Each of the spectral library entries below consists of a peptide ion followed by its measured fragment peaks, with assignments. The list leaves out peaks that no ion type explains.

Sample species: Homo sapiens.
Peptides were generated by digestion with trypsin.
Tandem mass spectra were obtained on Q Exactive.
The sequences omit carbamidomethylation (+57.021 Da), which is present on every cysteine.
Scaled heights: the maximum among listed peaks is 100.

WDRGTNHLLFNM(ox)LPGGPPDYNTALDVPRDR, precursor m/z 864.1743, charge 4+
468.259;1 int DVPR / 521.235;3 int PGGPPD / 526.274;2 y4-NH3 / 616.280;1 b5 / 624.355;5 y5-H2O / 642.368;12 y5 / 730.326;4 b6 / 839.390;6 a7 /
867.385;16 b7 / 952.475;9 a8 / 980.470;19 b8 / 1042.558;2 y9 / 1065.555;3 a9 / 1093.553;18 b9 / 1139.571;2 y10-NH3 / 1212.623;2 a10 /
1240.622;9 b10 / 1319.670;17 y11 / 1326.670;2 a11 / 1337.644;3 b11-NH3 / 1354.664;20 b11 / 1437.701;8 b12-CH4SO / 1483.682;4 b12-H2O / 1501.700;20 b12 /
1531.749;6 y13 / 1550.781;2 b13-CH4SO / 1586.788;4 a13 / 1611.781;4 y14-NH3 / 1614.784;7 b13 / 1628.802;7 y14 / 1685.824;8 y15 / 1742.843;13 y16 /
1821.879;12 y17-H2O / 1839.898;100 y17 / 1934.956;2 y18-H2O / 1952.981;9 y18 / 2036.016;4 y19-CH4SO / 2100.019;3 y19 / 2150.060;6 y20-CH4SO / 2214.055;4 y20 /
2297.127;7 y21-CH4SO / 2361.110;5 y21 / 2410.205;4 y22-CH4SO / 2474.209;2 y22
Est. probability: 99%

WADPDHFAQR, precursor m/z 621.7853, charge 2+
110.072;2 imm(H) / 159.092;3 imm(W) / 175.119;2 y1 / 230.129;2 a2 / 374.215;4 y3 / 497.215;2 int PDHF / 521.284;15 y4 / 568.254;2 int PDHFA /
641.318;2 y5-NH3 / 658.342;47 y5 / 696.307;3 int PDHFAQ / 756.348;2 y6-NH3 / 773.369;15 y6 / 852.411;5 y7-H2O / 853.402;5 y7-NH3 / 870.421;100 y7 /
968.420;3 y8-NH3 / 985.448;16 y8 / 1056.487;15 y9
Est. probability: 99%